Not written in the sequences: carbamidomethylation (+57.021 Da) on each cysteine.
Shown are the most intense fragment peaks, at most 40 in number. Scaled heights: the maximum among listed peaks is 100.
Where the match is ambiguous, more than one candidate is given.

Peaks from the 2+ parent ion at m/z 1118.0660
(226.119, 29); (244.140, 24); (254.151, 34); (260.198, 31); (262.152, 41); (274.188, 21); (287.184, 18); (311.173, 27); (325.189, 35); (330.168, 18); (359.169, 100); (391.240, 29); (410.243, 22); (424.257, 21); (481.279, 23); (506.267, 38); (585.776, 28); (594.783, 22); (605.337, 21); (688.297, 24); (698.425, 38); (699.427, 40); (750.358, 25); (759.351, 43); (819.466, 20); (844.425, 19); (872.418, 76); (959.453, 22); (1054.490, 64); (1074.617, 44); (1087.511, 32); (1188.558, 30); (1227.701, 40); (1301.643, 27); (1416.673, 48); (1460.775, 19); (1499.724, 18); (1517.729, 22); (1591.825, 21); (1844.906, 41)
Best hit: SRDAEEAISQTIDTIVDMIK 99%
Mods: none; Molecular formula: C93H159N25O36S; Protein match: Collagen alpha-1(VI) chain (COL6A1, P12109); Observed mass: 2234.117 Da; Residues the ladder does not order: S1-R2, A4-E6, A7-I8, I19-K20
Peak assignments: 260.198 is y2, 391.240 is y3, 506.267 is y4, 605.337 is y5, 819.466 is y7, 244.140 is b2, 359.169 is b3, 688.297 is b6, 872.418 is b8, 959.453 is b9, 1087.511 is b10, 1188.558 is b11, 594.783 is b11(2+), 1301.643 is b12, 1416.673 is b13, 1517.729 is b14, 1844.906 is b17, 585.776 is b11-18(2+), 1499.724 is b14-18, 750.358 is b14-18(2+), 844.425 is a8, 330.168 is int TID

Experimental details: The sample originates from Homo sapiens. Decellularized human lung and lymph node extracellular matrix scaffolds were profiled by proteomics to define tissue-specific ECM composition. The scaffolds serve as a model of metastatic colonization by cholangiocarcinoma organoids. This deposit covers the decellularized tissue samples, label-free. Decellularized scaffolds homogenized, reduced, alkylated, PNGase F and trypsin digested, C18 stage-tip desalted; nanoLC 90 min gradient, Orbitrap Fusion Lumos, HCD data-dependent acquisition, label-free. Sample details: material: decellularized lung tissue. Proteins were cut into peptides with trypsin. Acquisition details: instrument Orbitrap Fusion Lumos, fragmentation HCD.